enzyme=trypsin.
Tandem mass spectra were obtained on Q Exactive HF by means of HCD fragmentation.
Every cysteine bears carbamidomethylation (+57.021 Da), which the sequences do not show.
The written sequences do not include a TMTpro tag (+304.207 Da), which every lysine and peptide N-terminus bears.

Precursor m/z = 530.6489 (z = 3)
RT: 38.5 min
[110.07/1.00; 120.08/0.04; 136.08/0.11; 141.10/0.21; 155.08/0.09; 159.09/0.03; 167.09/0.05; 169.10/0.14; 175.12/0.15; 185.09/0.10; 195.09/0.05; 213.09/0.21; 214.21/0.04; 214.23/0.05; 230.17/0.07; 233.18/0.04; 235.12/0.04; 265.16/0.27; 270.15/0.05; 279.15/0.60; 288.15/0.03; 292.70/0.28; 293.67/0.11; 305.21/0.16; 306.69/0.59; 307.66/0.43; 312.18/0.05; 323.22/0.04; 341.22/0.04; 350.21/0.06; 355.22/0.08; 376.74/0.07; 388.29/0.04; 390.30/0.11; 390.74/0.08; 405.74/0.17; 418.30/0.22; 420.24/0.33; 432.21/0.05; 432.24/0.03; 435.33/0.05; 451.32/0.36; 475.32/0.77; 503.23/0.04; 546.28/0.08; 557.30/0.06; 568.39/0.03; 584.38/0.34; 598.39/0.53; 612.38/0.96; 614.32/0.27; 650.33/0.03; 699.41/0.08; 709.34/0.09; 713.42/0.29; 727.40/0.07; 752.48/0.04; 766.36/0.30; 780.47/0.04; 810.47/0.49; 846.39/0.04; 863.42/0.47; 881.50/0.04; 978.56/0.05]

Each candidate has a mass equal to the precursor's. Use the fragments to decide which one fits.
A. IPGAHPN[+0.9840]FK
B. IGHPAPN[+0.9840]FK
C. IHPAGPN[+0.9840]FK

Answer: B

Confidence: 0.99
Interpreted peaks:
110.07 Imm-H
120.08 Imm-F
141.10 int(PA-CO)
167.09 int(GH-CO)
169.10 int(PA)
185.09 int(PN[+0.9840]-CO)
195.09 int(GH)
213.09 int(PN[+0.9840])
235.12 int(HP)
305.21 intact tag
306.69 b3++
355.22 b4++
390.30 a1
390.74 b5++
405.74 y4++
418.30 b1
451.32 y1
475.32 b2
584.38 a3
598.39 y2
612.38 b3
713.42 y3
752.48 a5
780.47 b5
810.47 y4
881.50 y5
978.56 y6